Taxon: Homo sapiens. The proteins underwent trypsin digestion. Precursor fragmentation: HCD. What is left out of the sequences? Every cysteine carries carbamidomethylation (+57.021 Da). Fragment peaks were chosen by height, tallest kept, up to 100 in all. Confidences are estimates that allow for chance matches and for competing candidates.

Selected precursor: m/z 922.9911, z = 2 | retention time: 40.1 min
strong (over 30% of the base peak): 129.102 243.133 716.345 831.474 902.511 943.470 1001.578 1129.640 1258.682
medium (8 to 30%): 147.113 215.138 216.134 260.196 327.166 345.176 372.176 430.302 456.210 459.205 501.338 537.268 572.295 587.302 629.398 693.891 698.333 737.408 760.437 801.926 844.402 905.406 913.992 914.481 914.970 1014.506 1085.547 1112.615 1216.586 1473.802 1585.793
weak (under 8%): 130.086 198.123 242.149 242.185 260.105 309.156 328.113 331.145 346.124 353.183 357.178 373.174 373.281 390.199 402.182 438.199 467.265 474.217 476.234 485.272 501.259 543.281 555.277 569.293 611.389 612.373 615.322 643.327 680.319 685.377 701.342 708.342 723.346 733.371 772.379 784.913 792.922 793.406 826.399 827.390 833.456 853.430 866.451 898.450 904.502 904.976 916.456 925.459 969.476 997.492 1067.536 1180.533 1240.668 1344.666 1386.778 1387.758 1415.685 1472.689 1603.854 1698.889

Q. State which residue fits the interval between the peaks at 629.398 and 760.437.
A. The spacing comes out at 131.039. That corresponds to methionine (M), residue mass 131.040.

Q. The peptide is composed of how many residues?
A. Number of residues: 17.

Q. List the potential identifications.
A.
* LEESKEQVAAMQAGLLK	confident

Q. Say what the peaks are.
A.
129.102  y1-H2O
130.086  y1-NH3
147.113  y1
198.123  int. SK-H2O
215.138  a2
216.134  int. SK
242.149  int. VAA
242.185  y2-H2O
243.133  b2
260.105  int. MQ
260.196  y2
327.166  int. ESK-H2O
328.113  int. EES-H2O
331.145  int. AMQ
345.176  int. ESK
346.124  int. EES
357.178  int. EQV
372.176  b3
373.281  y3
402.182  int. AAMQ
430.302  y4
459.205  b4
474.217  int. EESK
485.272  int. KEQV
501.338  y5
543.281  b10²⁺
569.293  b5-H2O
587.302  b5
612.373  y6-NH3
629.398  y6
685.377  y13-NH3²⁺
693.891  y13²⁺
698.333  b6-H2O
708.342  b13²⁺
716.345  b6
737.408  y14²⁺
760.437  y7
792.922  y15-H2O²⁺
793.406  b15²⁺
801.926  y15²⁺
826.399  b7-H2O
831.474  y8
844.402  b7
866.451  y16²⁺
902.511  y9
913.992  p-H2O²⁺
914.481  p-NH3²⁺
925.459  b8-H2O
943.470  b8
997.492  b9-NH3
1001.578  y10
1014.506  b9
1067.536  b10-H2O
1085.547  b10
1112.615  y11-NH3
1129.640  y11
1216.586  b11
1240.668  y12-H2O
1258.682  y12
1386.778  y13
1415.685  b13
1472.689  b14
1473.802  y14
1585.793  b15
1698.889  b16

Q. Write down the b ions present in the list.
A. b2, b3, b4, b5, b6, b7, b8, b9, b10, b11, b13, b14, b15 and b16.